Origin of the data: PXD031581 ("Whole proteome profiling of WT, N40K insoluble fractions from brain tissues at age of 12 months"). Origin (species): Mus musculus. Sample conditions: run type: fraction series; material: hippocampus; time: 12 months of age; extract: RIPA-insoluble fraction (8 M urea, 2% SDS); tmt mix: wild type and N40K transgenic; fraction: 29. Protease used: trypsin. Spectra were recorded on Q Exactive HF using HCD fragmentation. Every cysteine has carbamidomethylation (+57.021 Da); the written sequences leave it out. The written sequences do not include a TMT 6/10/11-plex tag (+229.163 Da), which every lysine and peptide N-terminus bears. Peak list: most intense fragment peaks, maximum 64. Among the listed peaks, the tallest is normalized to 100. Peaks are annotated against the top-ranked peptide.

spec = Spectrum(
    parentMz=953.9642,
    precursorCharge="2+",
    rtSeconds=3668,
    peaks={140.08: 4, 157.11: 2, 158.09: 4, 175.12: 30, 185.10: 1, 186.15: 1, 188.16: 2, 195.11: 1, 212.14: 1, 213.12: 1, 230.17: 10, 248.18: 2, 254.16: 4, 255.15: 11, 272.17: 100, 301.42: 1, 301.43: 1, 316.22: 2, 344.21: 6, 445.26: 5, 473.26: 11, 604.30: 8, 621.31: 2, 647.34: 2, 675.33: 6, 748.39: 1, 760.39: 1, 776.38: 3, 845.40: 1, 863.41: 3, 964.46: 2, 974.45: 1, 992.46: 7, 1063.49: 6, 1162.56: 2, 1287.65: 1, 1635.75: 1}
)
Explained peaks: y1 +R = 175.12 | y2 +P = 272.17 | b1 +N = 344.21 | b2 +E = 473.26 | b3 +M = 604.30 | b4 +A = 675.33 | b5 +T = 776.38 | b6 +S = 863.41 | b7 +E = 992.46 | b8 +A = 1063.49 | b9 +V = 1162.56 | b14 = 1635.75 | y1-H2O = 157.11 | y1-NH3 = 158.09 | y2-H2O = 254.16 | y2-NH3 = 255.15 | b6-H2O = 845.40 | b7-H2O = 974.45 | a1 = 316.22 | a2 = 445.26 | a4 = 647.34 | a5 = 748.39 | a7 = 964.46 | intact tag = 230.17
Top hit: NEMATSEAVMGLGDPR
Conf.: confident
Mods: only the fixed ones
Formula: C75[13C]4H132N21[15N]O28S2
Monoisotopic mass: 1905.9127 Da
Precursor mass error: +0.6 ppm
Intensity explained: 92%
Backbone bonds with an ion: 11 of 15
From protein: Gamma-aminobutyric acid receptor subunit beta-2 (Gabrb2, P63137)
Taxon: Mus musculus
Observed mass: 1905.914 Da